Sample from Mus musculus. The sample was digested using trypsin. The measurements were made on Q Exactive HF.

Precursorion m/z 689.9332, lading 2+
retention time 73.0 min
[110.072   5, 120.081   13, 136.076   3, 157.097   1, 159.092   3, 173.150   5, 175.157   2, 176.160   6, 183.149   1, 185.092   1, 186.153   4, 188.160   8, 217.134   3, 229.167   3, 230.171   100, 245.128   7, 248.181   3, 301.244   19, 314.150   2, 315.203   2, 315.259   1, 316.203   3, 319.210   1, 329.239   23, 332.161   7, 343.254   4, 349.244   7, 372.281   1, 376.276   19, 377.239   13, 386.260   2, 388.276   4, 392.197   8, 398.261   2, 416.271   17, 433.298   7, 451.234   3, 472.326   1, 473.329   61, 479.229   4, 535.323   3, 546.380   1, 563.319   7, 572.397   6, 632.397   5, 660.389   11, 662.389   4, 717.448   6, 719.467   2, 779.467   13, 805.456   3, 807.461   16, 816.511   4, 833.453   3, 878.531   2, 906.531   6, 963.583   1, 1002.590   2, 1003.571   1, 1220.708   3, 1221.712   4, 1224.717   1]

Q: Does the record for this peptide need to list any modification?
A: Yes, the peptide is modified: a TMT 6/10/11-plex tag on the N-terminus and a TMT 6/10/11-plex tag on K8.

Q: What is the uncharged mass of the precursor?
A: In daltons, 1377.852, from (m/z − 1.00728) × 2.

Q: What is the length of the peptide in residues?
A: It has 8 residues.

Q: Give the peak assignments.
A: 376.276 (y1 +K(tmt)), 473.329 (y2 +P), 572.397 (y3 +V), 719.467 (y4 +F), 963.583 (y6 +PF), 329.239 (b1 +(tmt)-V), 416.271 (b2 +S), 660.389 (b4 +PF), 807.461 (b5 +F), 906.531 (b6 +V), 398.261 (b2-H2O), 301.244 (a1), 388.276 (a2), 632.397 (a4), 779.467 (a5), 878.531 (a6), 157.097 (internal-SP-CO), 185.092 (internal-SP), 217.134 (internal-PF-CO), 245.128 (internal-PF), 314.150 (internal-SPF-H2O), 332.161 (internal-SPF), 392.197 (internal-PFF), 479.229 (internal-SPFF), 120.081 (F immonium), 230.171 (cleaved tag)

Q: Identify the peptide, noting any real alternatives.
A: (tmt)-VSPFFVPK(tmt)
Estimated probability: 99%
Apparently also in the isolation window: (tmt)-FWVGNLGK(tmt)/2 at m/z 689.92, with 433.298 (y2), 546.380 (y3), 563.319 (b2), 662.389 (b3), 717.448 (y5), 816.511 (y6), 833.453 (b5), 1002.590 (y7)